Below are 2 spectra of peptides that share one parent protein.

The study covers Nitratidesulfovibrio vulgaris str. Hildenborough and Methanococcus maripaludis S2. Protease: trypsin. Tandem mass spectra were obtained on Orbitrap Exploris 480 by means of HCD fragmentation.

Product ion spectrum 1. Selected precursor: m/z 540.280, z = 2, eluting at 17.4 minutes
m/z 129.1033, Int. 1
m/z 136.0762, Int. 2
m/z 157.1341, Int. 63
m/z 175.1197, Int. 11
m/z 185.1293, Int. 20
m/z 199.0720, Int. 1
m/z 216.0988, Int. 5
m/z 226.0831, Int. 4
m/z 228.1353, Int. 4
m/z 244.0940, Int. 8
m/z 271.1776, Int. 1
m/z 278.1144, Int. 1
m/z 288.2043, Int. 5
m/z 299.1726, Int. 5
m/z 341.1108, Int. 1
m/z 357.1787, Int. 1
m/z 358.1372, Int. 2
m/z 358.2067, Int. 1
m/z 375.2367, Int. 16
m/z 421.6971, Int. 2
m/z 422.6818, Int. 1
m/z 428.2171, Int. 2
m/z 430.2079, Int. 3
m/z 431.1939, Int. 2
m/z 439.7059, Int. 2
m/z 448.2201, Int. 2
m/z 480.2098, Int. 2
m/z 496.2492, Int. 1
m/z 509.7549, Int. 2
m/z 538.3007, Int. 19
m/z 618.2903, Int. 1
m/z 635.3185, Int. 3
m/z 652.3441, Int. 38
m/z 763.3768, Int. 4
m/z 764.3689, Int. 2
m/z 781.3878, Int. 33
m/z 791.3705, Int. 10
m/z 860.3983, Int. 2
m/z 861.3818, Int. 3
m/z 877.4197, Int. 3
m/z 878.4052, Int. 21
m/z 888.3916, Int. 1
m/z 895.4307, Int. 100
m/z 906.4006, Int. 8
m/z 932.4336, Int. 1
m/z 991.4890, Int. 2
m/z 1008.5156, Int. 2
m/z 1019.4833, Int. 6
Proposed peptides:
* ALNENYSIR | very strong, 99%
Peak labels: 136.0762 -> Imm-Y; 157.1341 -> a2; 175.1197 -> y1; 185.1293 -> b2; 216.0988 -> internal NE-CO; 226.0831 -> internal NE-H2O; 228.1353 -> internal LN; 244.0940 -> internal NE; 271.1776 -> a3; 278.1144 -> internal NY; 288.2043 -> y2; 299.1726 -> b3; 357.1787 -> internal LNE; 358.1372 -> internal NEN; 358.2067 -> y3-NH3; 375.2367 -> y3; 428.2171 -> b4; 439.7059 -> y7-NH3++; 448.2201 -> y7++; 496.2492 -> y8-NH3++; 538.3007 -> y4; 635.3185 -> y5-NH3; 652.3441 -> y5; 763.3768 -> y6-H2O; 781.3878 -> y6; 877.4197 -> y7-H2O; 878.4052 -> y7-NH3; 895.4307 -> y7; 991.4890 -> y8-NH3; 1008.5156 -> y8

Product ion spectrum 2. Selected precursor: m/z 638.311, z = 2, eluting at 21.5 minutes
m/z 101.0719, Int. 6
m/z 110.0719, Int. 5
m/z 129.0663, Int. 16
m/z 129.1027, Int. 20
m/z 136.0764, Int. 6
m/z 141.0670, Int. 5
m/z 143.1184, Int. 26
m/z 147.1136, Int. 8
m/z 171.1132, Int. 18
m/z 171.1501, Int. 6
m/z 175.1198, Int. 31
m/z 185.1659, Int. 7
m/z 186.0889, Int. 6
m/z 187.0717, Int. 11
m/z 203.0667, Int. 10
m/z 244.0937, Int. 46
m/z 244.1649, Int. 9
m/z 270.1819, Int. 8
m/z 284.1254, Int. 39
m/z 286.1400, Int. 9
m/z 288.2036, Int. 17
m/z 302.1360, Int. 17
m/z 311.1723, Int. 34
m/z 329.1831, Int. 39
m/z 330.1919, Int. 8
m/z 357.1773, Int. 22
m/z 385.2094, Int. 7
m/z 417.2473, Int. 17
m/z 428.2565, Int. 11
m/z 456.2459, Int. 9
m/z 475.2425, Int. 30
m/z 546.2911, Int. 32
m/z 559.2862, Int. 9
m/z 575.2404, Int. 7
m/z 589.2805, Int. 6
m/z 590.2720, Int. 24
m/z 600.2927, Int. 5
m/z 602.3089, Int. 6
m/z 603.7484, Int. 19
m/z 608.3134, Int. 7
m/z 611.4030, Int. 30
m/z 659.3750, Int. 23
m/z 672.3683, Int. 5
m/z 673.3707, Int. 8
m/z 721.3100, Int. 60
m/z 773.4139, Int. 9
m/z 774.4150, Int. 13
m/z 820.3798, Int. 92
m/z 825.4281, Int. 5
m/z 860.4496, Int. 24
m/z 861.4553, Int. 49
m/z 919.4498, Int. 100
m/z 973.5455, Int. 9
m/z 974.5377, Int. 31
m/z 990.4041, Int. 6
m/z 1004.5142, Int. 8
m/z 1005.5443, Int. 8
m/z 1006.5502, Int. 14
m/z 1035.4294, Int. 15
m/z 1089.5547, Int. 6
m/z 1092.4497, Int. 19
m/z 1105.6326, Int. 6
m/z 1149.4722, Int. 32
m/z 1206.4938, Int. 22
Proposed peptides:
* ADGIVVMDYHR | strong, 90%
Peak labels: 110.0719 -> Imm-H; 136.0764 -> Imm-Y; 175.1198 -> y1; 187.0717 -> b2; 244.0937 -> b3; 270.1819 -> internal GIV; 286.1400 -> internal DGI; 329.1831 -> a4; 357.1773 -> b4; 385.2094 -> internal DGIV; 456.2459 -> b5; 475.2425 -> y3; 590.2720 -> y4; 721.3100 -> y5; 820.3798 -> y6; 919.4498 -> y7; 1089.5547 -> y9

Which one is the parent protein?
Reductase, iron-sulfur binding subunit, putative (DVU_1287, Q72CJ6, Nitratidesulfovibrio vulgaris).

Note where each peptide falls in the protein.
ADGIVVMDYHR (145-155), ALNENYSIR (238-246).

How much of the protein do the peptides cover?
Residues covered: 20; residues in the protein: 261; coverage: 8%.